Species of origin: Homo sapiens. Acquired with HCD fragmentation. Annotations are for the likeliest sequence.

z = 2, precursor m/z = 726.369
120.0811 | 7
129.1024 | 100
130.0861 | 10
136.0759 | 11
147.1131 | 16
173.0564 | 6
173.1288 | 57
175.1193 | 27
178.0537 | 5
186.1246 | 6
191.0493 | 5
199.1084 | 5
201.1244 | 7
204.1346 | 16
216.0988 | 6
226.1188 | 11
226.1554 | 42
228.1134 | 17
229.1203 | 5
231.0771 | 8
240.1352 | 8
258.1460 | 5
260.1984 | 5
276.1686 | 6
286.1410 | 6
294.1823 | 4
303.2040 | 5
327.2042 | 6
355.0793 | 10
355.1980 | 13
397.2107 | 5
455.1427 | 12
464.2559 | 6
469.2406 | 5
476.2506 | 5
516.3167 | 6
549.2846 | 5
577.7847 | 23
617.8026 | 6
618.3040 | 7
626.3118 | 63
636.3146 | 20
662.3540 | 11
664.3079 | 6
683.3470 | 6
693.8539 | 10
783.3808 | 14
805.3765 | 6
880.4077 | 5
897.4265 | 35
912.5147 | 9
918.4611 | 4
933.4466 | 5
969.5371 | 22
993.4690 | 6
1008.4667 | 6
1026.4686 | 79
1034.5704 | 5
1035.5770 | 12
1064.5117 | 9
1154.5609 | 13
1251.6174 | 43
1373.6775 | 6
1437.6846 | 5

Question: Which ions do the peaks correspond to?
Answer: y1 +R at 175.1193; y2 +T at 276.1686; y4 +C[+57.0215]L at 549.2846; y5 +S at 636.3146; y6 +F at 783.3808; y7 +N at 897.4265; y8 +E at 1026.4686; y9 +K at 1154.5609; y9++ at 577.7847; y10 +P at 1251.6174; y10++ at 626.3118; b2 +SI at 201.1244; y5-H2O at 618.3040; y7-NH3 at 880.4077; y8-H2O at 1008.4667; y10-NH3++ at 617.8026; a2 at 173.1288; internal-PK at 226.1554; internal-KE-H2O at 240.1352; internal-KE at 258.1460; internal-PKE at 355.1980; internal-PKEN at 469.2406; Imm-F at 120.0811

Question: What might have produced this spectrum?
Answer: SIPKENFSC[+57.0215]LTR, probability 0.99

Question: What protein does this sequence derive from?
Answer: Malate dehydrogenase, cytoplasmic (MDH1, P40925), residues 146 to 157.

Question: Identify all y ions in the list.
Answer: y1, y2, y4, y5, y6, y7, y8, y9 and y10.